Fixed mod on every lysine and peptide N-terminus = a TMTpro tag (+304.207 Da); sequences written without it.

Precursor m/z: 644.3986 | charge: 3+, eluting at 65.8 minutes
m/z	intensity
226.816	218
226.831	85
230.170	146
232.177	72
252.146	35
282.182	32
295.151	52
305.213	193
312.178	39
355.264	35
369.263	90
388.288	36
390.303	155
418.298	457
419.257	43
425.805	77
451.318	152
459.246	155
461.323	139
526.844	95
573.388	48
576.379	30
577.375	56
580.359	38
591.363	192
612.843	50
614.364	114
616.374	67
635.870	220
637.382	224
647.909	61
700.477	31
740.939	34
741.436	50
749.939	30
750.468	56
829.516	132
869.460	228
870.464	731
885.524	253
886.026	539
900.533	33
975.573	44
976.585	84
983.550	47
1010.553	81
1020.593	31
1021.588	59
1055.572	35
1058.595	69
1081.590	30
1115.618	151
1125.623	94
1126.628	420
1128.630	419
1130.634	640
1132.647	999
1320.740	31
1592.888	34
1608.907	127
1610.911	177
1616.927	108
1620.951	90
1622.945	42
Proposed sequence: KLAMELGEK, 90%
PTMs: only the fixed ones
Molecular formula: C68[13C]21H154N14[15N]6O23S
Calculated mass: 1930.1743 Da
Precursor mass error: -0.2 ppm
Backbone bonds with an ion: 8 of 8
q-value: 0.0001
Organism: Bdellovibrio bacteriovorus
Ions assigned: 451.318 = y1; 580.359 = y2; 637.382 = y3; 750.468 = y4; 1010.553 = y6; 1081.590 = y7; 369.263 = b1^2; 425.805 = b2^2; 461.323 = b3^2; 526.844 = b4^2; 591.363 = b5^2; 647.909 = b6^2; 740.939 = b8^2; 305.213 = tag ion; 741.436 = b8^2 13C

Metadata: Sample origin: Bdellovibrio bacteriovorus HD100. Cell pellets boiled in SDS/DTT, SP3 cleanup, trypsin digestion, TMTpro 18-plex labelling with pooled reference, high-pH reversed-phase prefractionation into 9 pools, nano-LC C18 DDA on Orbitrap with HCD. Sample details: strain: HD100 and K-12 MG1655; material: cell pellet; genotype: wild type; medium: Ca/HEPES buffer. Proteolysis was carried out with trypsin. Spectrometer: Orbitrap Fusion Lumos.